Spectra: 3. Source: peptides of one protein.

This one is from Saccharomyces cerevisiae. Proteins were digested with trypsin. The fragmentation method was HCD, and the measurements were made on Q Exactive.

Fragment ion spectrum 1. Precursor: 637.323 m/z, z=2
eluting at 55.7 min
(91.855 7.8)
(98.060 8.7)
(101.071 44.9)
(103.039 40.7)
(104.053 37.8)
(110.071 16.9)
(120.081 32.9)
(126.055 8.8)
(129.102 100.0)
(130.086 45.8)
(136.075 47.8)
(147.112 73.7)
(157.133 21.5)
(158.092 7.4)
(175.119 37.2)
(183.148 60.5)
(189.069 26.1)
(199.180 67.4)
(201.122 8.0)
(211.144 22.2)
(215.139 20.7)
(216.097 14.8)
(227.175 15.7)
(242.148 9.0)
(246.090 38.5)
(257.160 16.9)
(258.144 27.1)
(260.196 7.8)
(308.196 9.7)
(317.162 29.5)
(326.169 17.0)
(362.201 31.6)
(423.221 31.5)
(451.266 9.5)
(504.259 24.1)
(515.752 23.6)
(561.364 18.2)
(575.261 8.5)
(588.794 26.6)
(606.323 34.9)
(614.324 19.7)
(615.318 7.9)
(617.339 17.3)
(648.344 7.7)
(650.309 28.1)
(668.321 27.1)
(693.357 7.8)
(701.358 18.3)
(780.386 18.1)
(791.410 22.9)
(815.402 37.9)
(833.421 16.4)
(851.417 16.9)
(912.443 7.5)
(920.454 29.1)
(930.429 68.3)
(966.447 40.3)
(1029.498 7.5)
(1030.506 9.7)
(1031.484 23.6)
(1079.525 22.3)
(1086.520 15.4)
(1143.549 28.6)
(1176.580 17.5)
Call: PPIDASSPFSQK
Match probability: 0.99
Identified fragments:
147.11 y1
362.20 y3
606.32 y5
693.36 y6
780.39 y7
851.42 y8
966.45 y9
1079.53 y10
1176.58 y11
588.79 y11++
308.20 b3
423.22 b4
668.32 b7
912.44 b9
129.10 y1-H2O
130.09 y1-NH3
257.16 y2-H2O
258.14 y2-NH3
833.42 y8-H2O
650.31 b7-H2O
326.17 PID internal
101.07 imm. Q
120.08 imm. F

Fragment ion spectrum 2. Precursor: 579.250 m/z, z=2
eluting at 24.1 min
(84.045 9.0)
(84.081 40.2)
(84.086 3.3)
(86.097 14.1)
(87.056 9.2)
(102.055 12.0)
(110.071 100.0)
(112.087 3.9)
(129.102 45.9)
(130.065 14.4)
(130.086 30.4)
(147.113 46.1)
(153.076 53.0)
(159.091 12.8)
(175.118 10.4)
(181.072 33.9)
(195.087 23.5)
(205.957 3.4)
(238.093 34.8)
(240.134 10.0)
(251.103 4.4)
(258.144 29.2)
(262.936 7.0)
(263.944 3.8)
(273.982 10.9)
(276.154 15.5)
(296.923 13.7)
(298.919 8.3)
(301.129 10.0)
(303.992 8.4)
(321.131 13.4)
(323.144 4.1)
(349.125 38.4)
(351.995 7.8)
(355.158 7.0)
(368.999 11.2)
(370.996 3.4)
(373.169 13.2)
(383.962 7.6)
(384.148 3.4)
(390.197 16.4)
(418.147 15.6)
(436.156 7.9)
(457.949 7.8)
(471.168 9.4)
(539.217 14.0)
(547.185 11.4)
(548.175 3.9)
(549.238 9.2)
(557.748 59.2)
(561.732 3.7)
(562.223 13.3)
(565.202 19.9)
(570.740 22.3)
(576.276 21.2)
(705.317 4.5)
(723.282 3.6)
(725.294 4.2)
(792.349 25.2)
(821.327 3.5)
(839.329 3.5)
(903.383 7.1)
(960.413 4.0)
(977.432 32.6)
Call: [Carbamyl]-HGQSEWNEK
Match probability: 0.90
Identified fragments:
147.11 y1
276.15 y2
390.20 y3
576.28 y4
705.32 y5
792.35 y6
977.43 y8
181.07 b1
238.09 b2
129.10 y1-H2O
130.09 y1-NH3
258.14 y2-H2O
373.17 y3-NH3
903.38 y7-NH3
960.41 y8-NH3
349.13 b3-NH3
436.16 b4-NH3
565.20 b5-NH3
153.08 a1
570.74 precursor-NH3++
301.13 WN internal
84.05 imm. E-H2O
84.08 imm. K-NH3
87.06 imm. N
102.06 imm. E
110.07 imm. H
159.09 imm. W

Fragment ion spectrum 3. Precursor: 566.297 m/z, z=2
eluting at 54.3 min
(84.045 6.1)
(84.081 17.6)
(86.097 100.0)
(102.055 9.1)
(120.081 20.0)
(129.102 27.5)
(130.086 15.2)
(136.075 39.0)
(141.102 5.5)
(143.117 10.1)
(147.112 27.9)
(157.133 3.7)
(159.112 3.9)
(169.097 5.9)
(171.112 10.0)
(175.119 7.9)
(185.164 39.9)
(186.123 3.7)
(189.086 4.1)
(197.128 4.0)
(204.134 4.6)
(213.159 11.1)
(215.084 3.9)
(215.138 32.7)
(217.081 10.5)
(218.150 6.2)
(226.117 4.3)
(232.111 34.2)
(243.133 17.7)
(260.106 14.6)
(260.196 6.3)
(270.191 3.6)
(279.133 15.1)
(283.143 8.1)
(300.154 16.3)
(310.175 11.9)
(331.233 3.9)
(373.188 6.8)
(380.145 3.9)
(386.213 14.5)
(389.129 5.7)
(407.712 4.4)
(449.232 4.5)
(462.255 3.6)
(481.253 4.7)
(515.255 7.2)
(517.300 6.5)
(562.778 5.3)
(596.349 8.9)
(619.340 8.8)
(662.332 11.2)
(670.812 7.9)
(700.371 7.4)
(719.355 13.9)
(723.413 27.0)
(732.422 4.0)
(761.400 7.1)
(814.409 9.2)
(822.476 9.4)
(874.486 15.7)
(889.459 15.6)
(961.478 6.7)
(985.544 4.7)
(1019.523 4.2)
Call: LEGISDADIAK
Match probability: 0.99
Identified fragments:
147.11 y1
218.15 y2
331.23 y3
517.30 y5
719.36 y7
889.46 y9
243.13 b2
300.15 b3
129.10 y1-H2O
130.09 y1-NH3
215.14 a2
389.13 SDAD internal
84.05 imm. E-H2O
84.08 imm. K-NH3
86.10 imm. L/I
102.06 imm. E

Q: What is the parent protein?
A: Phosphoglycerate mutase 1 (GPM1, P00950).

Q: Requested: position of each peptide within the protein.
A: HGQSEWNEK (9-17), PPIDASSPFSQK (122-133), LEGISDADIAK (193-203).

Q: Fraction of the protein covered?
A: That is 32 of 247 residues, so 13%.